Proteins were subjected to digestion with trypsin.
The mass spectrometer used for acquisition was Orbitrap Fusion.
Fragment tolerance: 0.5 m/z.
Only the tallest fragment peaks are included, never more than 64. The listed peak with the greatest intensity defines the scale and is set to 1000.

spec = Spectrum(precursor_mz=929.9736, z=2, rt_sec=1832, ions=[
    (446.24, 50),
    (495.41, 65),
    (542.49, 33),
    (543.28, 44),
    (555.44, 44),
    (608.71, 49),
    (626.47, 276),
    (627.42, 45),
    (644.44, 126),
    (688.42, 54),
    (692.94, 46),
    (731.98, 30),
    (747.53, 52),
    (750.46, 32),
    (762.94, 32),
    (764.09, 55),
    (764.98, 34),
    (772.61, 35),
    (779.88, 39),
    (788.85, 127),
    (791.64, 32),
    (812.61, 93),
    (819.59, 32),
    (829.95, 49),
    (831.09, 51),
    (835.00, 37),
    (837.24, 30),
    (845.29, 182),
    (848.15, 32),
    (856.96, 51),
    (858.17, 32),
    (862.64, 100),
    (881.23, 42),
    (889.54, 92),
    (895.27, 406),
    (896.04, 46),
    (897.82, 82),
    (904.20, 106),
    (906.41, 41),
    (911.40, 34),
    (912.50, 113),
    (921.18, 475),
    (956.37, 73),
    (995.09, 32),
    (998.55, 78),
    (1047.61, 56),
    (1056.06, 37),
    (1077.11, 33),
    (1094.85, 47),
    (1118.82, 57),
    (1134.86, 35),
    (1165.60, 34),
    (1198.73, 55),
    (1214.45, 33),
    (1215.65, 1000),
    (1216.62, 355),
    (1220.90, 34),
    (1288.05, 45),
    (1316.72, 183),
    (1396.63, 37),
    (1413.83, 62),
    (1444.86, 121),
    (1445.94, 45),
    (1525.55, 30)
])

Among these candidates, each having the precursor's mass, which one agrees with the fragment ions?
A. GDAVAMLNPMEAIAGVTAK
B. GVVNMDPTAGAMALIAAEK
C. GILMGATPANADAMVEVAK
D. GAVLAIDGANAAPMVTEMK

C

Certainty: secure
Labelled peaks: 446.24 -> y4, 747.53 -> y7, 862.64 -> y8, 1047.61 -> y10, 1118.82 -> y11, 1215.65 -> y12, 1316.72 -> y13, 1444.86 -> y15, 788.85 -> y16^2, 845.29 -> y17^2, 543.28 -> b6, 644.44 -> b7, 812.61 -> b9, 1413.83 -> b15, 1198.73 -> y12-17, 626.47 -> b7-18, 1165.60 -> b13-18, 921.18 -> p-18^2, 627.42 -> b7-18+i, 1216.62 -> y12+i, 1445.94 -> y15+i